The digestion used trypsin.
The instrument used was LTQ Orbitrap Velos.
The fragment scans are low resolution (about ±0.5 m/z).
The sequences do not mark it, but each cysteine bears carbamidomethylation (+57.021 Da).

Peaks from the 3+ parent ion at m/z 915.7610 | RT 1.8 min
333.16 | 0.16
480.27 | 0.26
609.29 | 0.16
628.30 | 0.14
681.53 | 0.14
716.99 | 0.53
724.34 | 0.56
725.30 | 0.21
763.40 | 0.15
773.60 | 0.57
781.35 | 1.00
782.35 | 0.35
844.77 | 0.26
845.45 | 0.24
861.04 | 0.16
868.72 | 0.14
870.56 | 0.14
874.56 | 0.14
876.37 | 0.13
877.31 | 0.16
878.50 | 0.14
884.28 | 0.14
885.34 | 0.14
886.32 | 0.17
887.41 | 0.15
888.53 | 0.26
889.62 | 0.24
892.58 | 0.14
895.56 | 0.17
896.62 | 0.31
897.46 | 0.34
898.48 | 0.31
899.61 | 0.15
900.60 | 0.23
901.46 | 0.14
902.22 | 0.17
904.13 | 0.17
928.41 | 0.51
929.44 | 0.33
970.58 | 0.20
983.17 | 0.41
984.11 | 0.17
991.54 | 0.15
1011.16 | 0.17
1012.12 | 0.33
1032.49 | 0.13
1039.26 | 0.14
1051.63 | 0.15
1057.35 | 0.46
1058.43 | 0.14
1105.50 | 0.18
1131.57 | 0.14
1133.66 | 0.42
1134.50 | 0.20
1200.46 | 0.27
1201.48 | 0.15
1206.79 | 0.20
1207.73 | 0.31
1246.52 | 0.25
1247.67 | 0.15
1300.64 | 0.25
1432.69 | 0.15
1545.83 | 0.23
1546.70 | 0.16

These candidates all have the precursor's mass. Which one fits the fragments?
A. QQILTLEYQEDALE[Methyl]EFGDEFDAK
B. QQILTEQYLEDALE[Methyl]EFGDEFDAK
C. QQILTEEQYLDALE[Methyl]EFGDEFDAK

(C)

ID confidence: 90%
Peak identities: 333.16 -> y3, 480.27 -> y4, 609.29 -> y5, 681.53 -> b11^2+, 716.99 -> b12^2+, 724.34 -> y6, 725.30 -> y6 13C, 763.40 -> y7-18, 773.60 -> b13^2+, 781.35 -> y7, 782.35 -> y7 13C, 888.53 -> y15^2+, 900.60 -> b15-18^2+, 928.41 -> y8, 929.44 -> y8 13C, 970.58 -> b8, 983.17 -> b16^2+, 1057.35 -> y9, 1058.43 -> y9 13C, 1133.66 -> b19^2+, 1200.46 -> y10, 1201.48 -> y10 13C, 1246.52 -> b10, 1247.67 -> b10 13C, 1432.69 -> b12, 1545.83 -> b13, 1546.70 -> b13 13C